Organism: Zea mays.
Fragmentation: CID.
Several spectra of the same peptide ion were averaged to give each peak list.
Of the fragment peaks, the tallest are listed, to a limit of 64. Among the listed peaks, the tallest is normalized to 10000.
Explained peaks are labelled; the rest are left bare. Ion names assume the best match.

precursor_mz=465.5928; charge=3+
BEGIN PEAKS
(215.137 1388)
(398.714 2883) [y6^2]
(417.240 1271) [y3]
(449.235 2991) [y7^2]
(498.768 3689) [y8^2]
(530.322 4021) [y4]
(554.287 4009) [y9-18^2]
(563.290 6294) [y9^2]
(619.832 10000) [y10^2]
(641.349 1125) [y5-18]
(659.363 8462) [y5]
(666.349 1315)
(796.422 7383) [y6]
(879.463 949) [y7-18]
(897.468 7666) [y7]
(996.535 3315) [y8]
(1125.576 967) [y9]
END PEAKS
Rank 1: GVLEVTHELLER 99%
Molecular formula: C61H103N17O20
Calculated monoisotopic mass: 1393.7565 Da
Intensity explained: 96%
Bonds covered: 8 of 11
Stretches of unproven order: G1-V2, L10-R12